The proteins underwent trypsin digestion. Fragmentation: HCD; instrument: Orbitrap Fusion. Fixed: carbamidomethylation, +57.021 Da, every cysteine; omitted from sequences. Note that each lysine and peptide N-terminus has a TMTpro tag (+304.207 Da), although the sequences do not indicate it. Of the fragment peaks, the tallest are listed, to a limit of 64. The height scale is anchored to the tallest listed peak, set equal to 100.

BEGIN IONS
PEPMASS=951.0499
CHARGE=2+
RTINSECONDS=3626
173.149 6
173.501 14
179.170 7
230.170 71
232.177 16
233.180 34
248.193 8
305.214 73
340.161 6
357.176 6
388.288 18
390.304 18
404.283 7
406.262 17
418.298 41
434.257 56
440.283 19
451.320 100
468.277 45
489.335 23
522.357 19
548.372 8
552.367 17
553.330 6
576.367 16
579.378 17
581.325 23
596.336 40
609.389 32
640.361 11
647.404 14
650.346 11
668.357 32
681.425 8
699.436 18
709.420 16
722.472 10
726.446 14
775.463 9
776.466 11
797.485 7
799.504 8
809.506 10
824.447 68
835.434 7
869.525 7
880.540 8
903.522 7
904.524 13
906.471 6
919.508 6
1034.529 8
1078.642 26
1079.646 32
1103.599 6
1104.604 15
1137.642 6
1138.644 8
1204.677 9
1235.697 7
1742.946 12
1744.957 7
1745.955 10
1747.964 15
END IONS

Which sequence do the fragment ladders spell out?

The 2+ precursor at m/z 951.0499 corresponds to a neutral mass of 1900.085 Da.

y ladder from the C-terminus, baseline water + proton = 19.018:
y1 451.320: +432.302 = K(+304.21)
y2 552.367: +101.047 = T
y3 699.436: +147.069 = F
From the end of the y ladder to the whole peptide (MH+): 1201.66 = an unassigned stretch

With a proton (1.007) as the starting point, the b ladder from the N-terminus reads:
b1 418.298: +417.291 = L/I with the terminal +304.21
b2 489.335: +71.037 = A
b3 576.367: +87.032 = S
b4 647.404: +71.037 = A
b5 775.463: +128.059 = Q
b6 903.522: +128.059 = Q
b8 1103.599: +200.077 = possibly A + E

b 1103.599 plus y 699.436 differs from the neutral mass plus two protons by 99.06 = V

Putting the steps together: LASAQQ[200.077 Da]VFTK. This is not a full sequence. L is written for L/I.

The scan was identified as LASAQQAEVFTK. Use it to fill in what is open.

AE accounts for the 200.077 gap (calc. 200.080).
Its calculated mass is 1900.092 Da, and the precursor gives 1900.085.

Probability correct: 0.99
Interpreted peaks:
m/z 305.21: intact tag
m/z 390.30: a1
m/z 418.30: b1
m/z 451.32: y1
m/z 489.34: b2
m/z 548.37: a3
m/z 552.37: y2
m/z 576.37: b3
m/z 647.40: b4
m/z 681.43: y3-H2O
m/z 699.44: y3
m/z 775.46: b5
m/z 903.52: b6
m/z 1103.60: b8
Probable second peptide in the scan: YQLDPTASISAK (2+), giving y2 522.36, b2 596.34, y3 609.39, b3 709.42, y4 722.47, y5 809.51, b4 824.45, y6 880.54, y8 1078.64